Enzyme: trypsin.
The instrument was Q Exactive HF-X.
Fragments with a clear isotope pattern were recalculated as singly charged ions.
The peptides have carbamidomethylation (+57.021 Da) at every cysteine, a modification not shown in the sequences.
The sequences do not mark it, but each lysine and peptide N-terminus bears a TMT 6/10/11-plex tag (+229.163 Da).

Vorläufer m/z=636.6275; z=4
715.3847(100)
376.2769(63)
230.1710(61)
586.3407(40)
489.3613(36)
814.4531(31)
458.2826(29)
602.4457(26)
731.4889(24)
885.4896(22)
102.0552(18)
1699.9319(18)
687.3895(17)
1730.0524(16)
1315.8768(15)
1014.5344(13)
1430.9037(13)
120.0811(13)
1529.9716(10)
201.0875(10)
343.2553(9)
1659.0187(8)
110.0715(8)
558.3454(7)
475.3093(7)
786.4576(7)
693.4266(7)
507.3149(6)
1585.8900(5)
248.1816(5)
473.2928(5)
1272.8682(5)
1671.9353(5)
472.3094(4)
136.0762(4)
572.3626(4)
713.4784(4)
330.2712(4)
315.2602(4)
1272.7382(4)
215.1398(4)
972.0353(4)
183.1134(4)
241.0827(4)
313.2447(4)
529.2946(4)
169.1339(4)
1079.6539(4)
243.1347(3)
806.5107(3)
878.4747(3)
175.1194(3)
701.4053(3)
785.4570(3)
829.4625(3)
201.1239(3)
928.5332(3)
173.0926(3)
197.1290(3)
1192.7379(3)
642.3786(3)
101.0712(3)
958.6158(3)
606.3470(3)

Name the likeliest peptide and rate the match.
LDQEVAEVDKNIELLK
Certainty: high

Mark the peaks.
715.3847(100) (b4)
376.2769(63) (y1)
230.1710(61) (intact tag)
586.3407(40) (b3)
489.3613(36) (y2)
814.4531(31) (b5)
458.2826(29) (b2)
602.4457(26) (y3)
731.4889(24) (y4)
885.4896(22) (b6)
102.0552(18) (immonium E)
1699.9319(18) (b11)
687.3895(17) (a4)
1730.0524(16) (y11)
1315.8768(15) (y7)
1014.5344(13) (b7)
1430.9037(13) (y8)
120.0811(13) (none)
1529.9716(10) (y9)
201.0875(10) (int AE)
343.2553(9) (b1)
1659.0187(8) (y10)
110.0715(8) (none)
558.3454(7) (a3)
475.3093(7) (none)
786.4576(7) (a5)
693.4266(7) (none)
507.3149(6) (none)
1585.8900(5) (b10)
248.1816(5) (none)
473.2928(5) (int DK)
1272.8682(5) (none)
1671.9353(5) (a11)
472.3094(4) (int KN)
136.0762(4) (none)
572.3626(4) (int VDK)
713.4784(4) (y4-H2O)
330.2712(4) (none)
315.2602(4) (a1)
1272.7382(4) (none)
215.1398(4) (int IE-CO)
972.0353(4) (none)
183.1134(4) (none)
241.0827(4) (none)
313.2447(4) (none)
529.2946(4) (none)
169.1339(4) (none)
1079.6539(4) (none)
243.1347(3) (int IE)
806.5107(3) (none)
878.4747(3) (none)
175.1194(3) (none)
701.4053(3) (int EVDK)
785.4570(3) (none)
829.4625(3) (none)
201.1239(3) (none)
928.5332(3) (none)
173.0926(3) (int AE-CO)
197.1290(3) (none)
1192.7379(3) (none)
642.3786(3) (none)
101.0712(3) (immonium Q)
958.6158(3) (y6)
606.3470(3) (none)

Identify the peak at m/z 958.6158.
m/z 958.6158 is identified as y6, representing the last 6 residues (NIELLK), charge 1+.

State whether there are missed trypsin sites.
Yes; the enzyme missed 1, after K10.

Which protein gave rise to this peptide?
Tumor susceptibility gene 101 protein (TSG101, Q99816), residues 277 to 292.